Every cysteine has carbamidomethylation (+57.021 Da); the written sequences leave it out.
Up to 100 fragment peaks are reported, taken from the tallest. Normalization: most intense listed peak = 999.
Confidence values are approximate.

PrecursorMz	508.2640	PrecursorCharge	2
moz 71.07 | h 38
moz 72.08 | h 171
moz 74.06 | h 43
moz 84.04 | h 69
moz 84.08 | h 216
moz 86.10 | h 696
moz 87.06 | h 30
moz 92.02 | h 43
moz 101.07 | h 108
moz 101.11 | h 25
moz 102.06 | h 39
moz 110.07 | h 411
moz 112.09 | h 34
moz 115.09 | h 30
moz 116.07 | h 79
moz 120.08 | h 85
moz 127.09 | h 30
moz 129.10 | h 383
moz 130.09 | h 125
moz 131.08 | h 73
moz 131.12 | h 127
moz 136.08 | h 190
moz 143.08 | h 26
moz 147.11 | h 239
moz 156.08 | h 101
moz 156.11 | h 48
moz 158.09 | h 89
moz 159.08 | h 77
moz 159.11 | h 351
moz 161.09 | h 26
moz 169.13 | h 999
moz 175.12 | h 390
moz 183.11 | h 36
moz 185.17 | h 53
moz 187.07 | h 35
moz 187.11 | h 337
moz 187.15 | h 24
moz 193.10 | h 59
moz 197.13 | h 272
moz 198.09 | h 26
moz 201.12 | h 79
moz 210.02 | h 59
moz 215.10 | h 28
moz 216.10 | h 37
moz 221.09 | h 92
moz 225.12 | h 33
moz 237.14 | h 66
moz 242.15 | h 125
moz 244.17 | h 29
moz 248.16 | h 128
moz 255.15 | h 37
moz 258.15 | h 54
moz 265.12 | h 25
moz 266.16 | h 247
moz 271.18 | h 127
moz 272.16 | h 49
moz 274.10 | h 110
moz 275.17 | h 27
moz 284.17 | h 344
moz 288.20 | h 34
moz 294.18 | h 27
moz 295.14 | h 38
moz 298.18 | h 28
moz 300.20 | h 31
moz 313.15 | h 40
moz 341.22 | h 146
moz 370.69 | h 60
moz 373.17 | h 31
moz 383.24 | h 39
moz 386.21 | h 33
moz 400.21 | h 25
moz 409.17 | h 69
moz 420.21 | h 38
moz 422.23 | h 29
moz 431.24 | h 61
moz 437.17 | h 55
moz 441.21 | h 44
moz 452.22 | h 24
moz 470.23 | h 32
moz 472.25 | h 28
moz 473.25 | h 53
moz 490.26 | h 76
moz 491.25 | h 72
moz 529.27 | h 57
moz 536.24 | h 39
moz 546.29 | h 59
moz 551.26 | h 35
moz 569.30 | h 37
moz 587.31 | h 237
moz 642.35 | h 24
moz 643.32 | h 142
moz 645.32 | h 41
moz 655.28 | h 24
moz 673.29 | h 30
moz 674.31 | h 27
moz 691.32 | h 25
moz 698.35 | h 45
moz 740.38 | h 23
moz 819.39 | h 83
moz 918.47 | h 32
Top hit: PVTGDYVHK
Est. probability: 0.99
PTMs: none | Theoretical neutral mass: 1014.5134 Da | Mass error: +0.0 ppm | Intensity explained: 43% | Cleavages seen: 7 of 8 | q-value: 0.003 | Taxon: Mus musculus | Precursor neutral mass: 1014.513 Da | Order taken from the database: G4-D5
Assigned peaks: 72.08 [Imm-V], 74.06 [Imm-T], 84.08 [Imm-K-NH3], 101.11 [Imm-K], 110.07 [Imm-H], 129.10 [y1-H2O], 130.09 [y1-NH3], 136.08 [Imm-Y], 147.11 [y1], 169.13 [a2], 197.13 [b2], 266.16 [y2-H2O], 274.10 [internal TGD], 284.17 [y2], 298.18 [b3], 373.17 [internal VTGD], 383.24 [y3], 437.17 [internal TGDY], 452.22 [b5-H2O], 470.23 [b5], 529.27 [y4-NH3], 643.32 [y5-H2O], 819.39 [y7], 918.47 [y8]

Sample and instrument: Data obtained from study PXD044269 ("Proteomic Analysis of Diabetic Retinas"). Species sampled: Mus musculus. Sample details: strain: C57BL/6J; material: retina; extract: global proteome (no glycan enrichment). Digestion: trypsin. The instrument was LTQ Orbitrap Velos, and the fragmentation method was HCD.